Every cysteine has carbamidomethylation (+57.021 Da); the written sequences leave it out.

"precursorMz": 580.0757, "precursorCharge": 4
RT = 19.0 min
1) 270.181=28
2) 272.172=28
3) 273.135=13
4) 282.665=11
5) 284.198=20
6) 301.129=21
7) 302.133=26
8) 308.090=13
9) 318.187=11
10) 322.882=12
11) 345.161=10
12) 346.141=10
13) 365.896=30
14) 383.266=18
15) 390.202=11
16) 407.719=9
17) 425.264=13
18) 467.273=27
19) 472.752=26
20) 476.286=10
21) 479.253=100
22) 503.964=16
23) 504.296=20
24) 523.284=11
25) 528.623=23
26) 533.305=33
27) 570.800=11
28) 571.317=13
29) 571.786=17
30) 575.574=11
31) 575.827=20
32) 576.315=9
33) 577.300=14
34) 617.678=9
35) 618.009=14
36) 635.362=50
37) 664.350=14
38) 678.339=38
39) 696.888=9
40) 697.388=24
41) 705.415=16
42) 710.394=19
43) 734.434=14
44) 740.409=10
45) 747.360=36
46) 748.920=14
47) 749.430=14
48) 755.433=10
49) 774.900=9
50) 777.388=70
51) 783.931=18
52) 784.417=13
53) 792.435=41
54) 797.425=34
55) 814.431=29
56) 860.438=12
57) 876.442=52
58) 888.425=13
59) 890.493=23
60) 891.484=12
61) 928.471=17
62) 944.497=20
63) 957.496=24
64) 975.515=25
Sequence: ARPAAPAVSSGAADERVPLRGLR 90%
Matched intensity: 29%; Bonds covered: 9 of 22; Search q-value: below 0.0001
Ion assignments:
- 282.665: b6^2
- 318.187: b7^2
- 322.882: y8^3
- 365.896: y9^3
- 467.273: b5
- 528.623: y15^3
- 575.574: prec-H2O^4
- 575.827: prec-NH3^4
- 617.678: y18^3
- 618.009: y18^3 iso1
- 635.362: b7
- 696.888: y13-NH3^2
- 697.388: y21^3
- 734.434: b8
- 740.409: y14-NH3^2
- 748.920: y14^2
- 749.430: y22^3
- 783.931: y15-NH3^2
- 792.435: y15^2
- 890.493: b10-H2O
Probable second peptide in the scan: ALVVDDSLTAR, charge 2, m/z 580.32; its peaks: b3 284.198, b4 383.266, y8 876.442, y9 975.515

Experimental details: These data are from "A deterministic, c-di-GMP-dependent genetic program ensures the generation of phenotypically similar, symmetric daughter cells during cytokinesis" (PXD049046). The sample was taken from Myxococcus xanthus. Sample details: material: cells; treatment: biotin 100 µM and cephalexin 35 µg/ml; time: 4 h; medium: 1% CTT liquid medium; extract: streptavidin enrichment of biotinylated proteins, on-bead tryptic digest. The proteins underwent trypsin digestion. For these measurements the instrument was Orbitrap Exploris 480 and fragmentation was done by HCD.